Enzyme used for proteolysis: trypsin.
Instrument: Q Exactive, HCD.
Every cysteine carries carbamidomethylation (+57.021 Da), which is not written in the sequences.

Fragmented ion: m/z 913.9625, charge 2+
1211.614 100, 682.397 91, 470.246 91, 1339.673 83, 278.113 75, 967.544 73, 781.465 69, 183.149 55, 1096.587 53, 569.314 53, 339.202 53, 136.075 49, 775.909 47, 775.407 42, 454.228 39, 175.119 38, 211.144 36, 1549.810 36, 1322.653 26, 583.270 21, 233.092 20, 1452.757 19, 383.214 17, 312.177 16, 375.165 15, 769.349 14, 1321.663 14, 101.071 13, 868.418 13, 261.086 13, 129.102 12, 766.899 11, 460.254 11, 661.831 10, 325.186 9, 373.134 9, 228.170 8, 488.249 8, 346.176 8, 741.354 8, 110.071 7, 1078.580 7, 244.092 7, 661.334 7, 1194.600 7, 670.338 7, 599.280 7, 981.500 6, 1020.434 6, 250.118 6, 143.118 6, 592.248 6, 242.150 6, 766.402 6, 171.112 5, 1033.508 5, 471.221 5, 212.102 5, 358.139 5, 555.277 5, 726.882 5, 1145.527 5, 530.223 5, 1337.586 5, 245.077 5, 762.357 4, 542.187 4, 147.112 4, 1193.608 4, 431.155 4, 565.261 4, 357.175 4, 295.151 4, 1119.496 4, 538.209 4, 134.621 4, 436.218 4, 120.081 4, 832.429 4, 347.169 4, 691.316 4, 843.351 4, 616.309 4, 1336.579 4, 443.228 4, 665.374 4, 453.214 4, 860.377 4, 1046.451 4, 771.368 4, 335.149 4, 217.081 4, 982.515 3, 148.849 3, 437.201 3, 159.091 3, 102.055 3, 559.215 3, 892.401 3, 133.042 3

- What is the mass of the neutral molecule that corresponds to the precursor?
  With 1.00728 as the proton mass, (m/z − 1.00728) × 2 = 1825.910 Da.

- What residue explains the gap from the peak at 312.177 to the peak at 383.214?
  Peak-to-peak difference 71.037; matches alanine (A), residue mass 71.037.

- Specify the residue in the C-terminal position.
  Arginine [R].

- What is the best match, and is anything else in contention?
  YNPLQDEWVLVSAHR
Confidence: confident
Also possible: none

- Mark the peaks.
  1211.614,y10
682.397,y6
470.246,y4
1339.673,y11
278.113,b2
967.544,y8
781.465,y7
183.149,PL-CO internal
1096.587,y9
569.314,y5
339.202,PLQ internal
136.075,imm(Y)
775.909,y13++ isotope
775.407,y13++
454.228,PLQD internal
175.119,y1
211.144,PL internal
1549.810,y13
1322.653,y11-NH3
583.270,PLQDE internal
1452.757,y12
383.214,y3
312.177,y2
375.165,b3
769.349,PLQDEW internal
1321.663,y11-H2O
101.071,imm(Q)
261.086,b2-NH3
766.899,y13-NH3++
460.254,a4
661.831,y11-NH3++
325.186,NPL internal
373.134,QDE internal
488.249,b4
110.071,imm(H)
1078.580,y9-H2O
244.092,QD internal
661.334,y11-H2O++
670.338,y11++
599.280,b5-NH3
250.118,a2
242.150,LQ internal
766.402,y13-H2O++
471.221,b4-NH3
212.102,NP internal
358.139,b3-NH3
726.882,y12++
1145.527,b9
530.223,DEWV internal
245.077,DE internal
1193.608,y10-H2O
431.155,DEW internal
357.175,LQD internal
295.151,y2-NH3
832.429,y14++
347.169,a3
843.351,b7-NH3
616.309,b5
665.374,y6-NH3
860.377,b7
1046.451,b8
217.081,DE-CO internal
159.091,imm(W)
102.055,imm(E)
559.215,QDEW internal

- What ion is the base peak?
  That peak, m/z 1211.614, is y10: the last 10 residues (DEWVLVSAHR), charge 1+.

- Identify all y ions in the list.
  y1, y2, y3, y4, y5, y6, y7, y8, y9, y10, y11, y12, y13 and y14.

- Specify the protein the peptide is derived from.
  Galactose-1-phosphate uridylyltransferase (GALT, P07902), residues 34 to 48.

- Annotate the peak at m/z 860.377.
  For m/z 860.377, the assignment is b7: the first 7 residues (YNPLQDE), charge 1+.